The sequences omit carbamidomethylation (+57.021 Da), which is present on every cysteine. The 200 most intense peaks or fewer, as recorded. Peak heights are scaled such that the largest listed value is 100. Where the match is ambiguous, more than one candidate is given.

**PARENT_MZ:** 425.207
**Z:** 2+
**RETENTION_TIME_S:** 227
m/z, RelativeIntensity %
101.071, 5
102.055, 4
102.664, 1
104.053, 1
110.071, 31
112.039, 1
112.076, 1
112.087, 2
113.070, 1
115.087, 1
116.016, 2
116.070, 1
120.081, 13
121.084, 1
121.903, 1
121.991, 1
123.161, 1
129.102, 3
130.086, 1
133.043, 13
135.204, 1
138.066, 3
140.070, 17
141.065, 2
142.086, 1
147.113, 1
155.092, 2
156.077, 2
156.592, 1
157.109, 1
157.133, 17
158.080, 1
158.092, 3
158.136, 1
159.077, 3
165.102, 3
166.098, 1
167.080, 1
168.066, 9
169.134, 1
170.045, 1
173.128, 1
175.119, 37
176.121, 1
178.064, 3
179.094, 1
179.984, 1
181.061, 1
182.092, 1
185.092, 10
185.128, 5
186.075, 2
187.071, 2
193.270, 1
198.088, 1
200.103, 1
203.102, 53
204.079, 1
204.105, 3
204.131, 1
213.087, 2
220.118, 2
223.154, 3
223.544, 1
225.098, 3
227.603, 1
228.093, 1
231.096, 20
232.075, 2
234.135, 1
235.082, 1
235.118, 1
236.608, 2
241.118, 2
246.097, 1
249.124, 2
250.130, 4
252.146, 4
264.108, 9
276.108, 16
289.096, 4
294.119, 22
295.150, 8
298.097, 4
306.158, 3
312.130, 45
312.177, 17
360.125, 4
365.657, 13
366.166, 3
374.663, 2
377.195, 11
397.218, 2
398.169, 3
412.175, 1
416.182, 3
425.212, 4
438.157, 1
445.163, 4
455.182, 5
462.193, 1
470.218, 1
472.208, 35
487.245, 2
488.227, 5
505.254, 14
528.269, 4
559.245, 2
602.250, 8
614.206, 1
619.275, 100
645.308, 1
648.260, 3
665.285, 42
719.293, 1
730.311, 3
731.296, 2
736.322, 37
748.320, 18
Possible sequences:
  LACQAMR, 0.99
Mods: only the fixed ones
Molecular formula: C33H60N12O10S2
Monoisotopic mass: 848.3997 Da
Share of listed intensity explained: 26%
Precursor neutral mass: 848.399 Da
Stretches of unproven order: none
Annotation:
175.119,y1
306.158,y2
377.195,y3
505.254,y4
665.285,y5
736.322,y6
185.128,b2
157.109,y1-H2O
158.092,y1-NH3
487.245,y4-H2O
488.227,y4-NH3
648.260,y5-NH3
719.293,y6-NH3
157.133,a2
101.071,Imm-Q
104.053,Imm-M
112.087,Imm-R-NH3
133.043,Imm-C(cam)
158.136,a2 isotope
176.121,y1 isotope

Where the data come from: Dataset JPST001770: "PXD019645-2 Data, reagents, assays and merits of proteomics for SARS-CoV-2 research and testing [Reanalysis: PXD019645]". Cleaved with trypsin. MS instrument: Orbitrap Fusion Lumos.